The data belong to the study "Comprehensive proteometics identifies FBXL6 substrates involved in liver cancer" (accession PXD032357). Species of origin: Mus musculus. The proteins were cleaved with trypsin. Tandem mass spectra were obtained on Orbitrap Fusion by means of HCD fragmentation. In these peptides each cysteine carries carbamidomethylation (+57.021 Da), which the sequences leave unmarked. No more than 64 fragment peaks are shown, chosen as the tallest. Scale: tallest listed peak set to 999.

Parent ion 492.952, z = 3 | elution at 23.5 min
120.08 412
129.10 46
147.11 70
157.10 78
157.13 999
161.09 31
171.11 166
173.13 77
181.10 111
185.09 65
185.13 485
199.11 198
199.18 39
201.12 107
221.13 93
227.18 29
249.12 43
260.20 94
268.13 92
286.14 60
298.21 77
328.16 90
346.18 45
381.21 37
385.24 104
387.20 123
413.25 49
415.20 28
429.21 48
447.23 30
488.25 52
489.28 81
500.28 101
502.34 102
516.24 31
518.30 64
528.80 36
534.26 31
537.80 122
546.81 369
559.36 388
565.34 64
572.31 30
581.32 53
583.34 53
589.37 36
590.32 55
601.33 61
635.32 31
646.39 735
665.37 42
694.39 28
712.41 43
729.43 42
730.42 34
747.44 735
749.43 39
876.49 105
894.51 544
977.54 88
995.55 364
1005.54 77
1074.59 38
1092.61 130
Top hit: ALLSPTFTSGK[GG]LK 99%
Explained intensity: 93%; Backbone bonds with an ion: 11 of 12; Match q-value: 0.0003; Measured neutral mass: 1475.834 Da; Order taken from the database: A1-L2
Explained peaks: 120.08 [F immonium], 129.10 [y1-H2O], 147.11 [y1], 157.10 [int SP-CO], 157.13 [a2], 171.11 [int PT-CO], 173.13 [int LS-CO], 181.10 [int PT-H2O], 185.09 [int SP], 185.13 [b2], 199.11 [int PT], 199.18 [int LL-CO], 201.12 [int LS], 221.13 [int TF-CO], 227.18 [int LL], 249.12 [int TF], 260.20 [y2], 268.13 [int SPT-H2O], 286.14 [int SPT], 298.21 [b3], 328.16 [int PTF-H2O], 346.18 [int PTF], 385.24 [b4], 387.20 [int SGK[GG]], 413.25 [int GK[GG]L], 447.23 [int PTFT], 488.25 [int TSGK[GG]], 489.28 [y8-H2O++], 500.28 [int SGK[GG]L], 502.34 [y3], 534.26 [int PTFTS], 537.80 [y9-H2O++], 546.81 [y9++], 559.36 [y4], 565.34 [b6-H2O], 581.32 [y10-H2O++], 583.34 [b6], 590.32 [y10++], 646.39 [y5], 694.39 [y12-H2O++], 712.41 [b7-H2O], 729.43 [y6-H2O], 730.42 [b7], 747.44 [y6], 876.49 [y7-H2O], 894.51 [y7], 977.54 [y8-H2O], 995.55 [y8], 1074.59 [y9-H2O], 1092.61 [y9]